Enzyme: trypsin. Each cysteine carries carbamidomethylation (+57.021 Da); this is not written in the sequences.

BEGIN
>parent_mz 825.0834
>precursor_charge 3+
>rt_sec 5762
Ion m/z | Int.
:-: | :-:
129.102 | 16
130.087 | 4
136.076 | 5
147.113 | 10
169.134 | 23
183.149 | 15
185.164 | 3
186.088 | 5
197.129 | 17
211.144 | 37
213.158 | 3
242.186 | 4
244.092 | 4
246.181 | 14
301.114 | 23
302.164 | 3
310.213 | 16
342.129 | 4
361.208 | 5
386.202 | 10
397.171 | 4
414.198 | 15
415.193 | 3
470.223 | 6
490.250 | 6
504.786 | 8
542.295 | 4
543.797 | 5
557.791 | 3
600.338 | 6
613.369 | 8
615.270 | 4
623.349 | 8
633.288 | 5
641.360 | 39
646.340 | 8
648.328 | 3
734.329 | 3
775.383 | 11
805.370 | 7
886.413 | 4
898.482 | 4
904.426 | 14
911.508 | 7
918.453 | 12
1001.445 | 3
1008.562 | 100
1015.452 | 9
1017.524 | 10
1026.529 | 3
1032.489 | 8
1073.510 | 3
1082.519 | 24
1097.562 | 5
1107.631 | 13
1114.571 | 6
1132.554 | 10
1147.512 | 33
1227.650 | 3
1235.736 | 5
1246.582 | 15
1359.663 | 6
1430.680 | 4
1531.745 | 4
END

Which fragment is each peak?
147.113: y(1), 246.181: y(2), 361.208: y(3), 490.250: y(4), 646.340: y(5), 775.383: y(6), 904.426: y(7), 1032.489: y(8), 1147.512: y(9), 1246.582: y(10), 1359.663: y(11), 1531.745: y(13), 1082.519: y(18)^2, 211.144: b(2), 310.213: b(3), 1114.571: b(10), 557.791: b(10)^2, 1227.650: b(11), 129.102: y(1)-H2O, 130.087: y(1)-NH3, 886.413: y(7)-H2O, 1015.452: y(8)-NH3, 1073.510: y(18)-H2O^2, 183.149: a(2), 169.134: int. PV-CO, 185.164: int. LV-CO, 197.129: int. PV, 213.158: int. LV, 244.092: int. DQ, 342.129: int. PED, 470.223: int. PEDK, 633.288: int. PEDKY, 136.076: immonium Y

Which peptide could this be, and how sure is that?
IPVPEDKYTALVDQEEK(fo)EDVK
How sure: good, 90%

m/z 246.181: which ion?
The identity of the m/z 246.181 peak is y(2): the last 2 residues (VK), charge 1+.

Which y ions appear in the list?
y1, y2, y3, y4, y5, y6, y7, y8, y9, y10, y11, y13 and y18.

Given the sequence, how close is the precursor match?
Theory gives m/z 825.0830; the error is then +0.5 ppm.

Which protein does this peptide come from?
ATP synthase peripheral stalk subunit d, mitochondrial (Atp5pd, Q9DCX2), residues 79 to 99.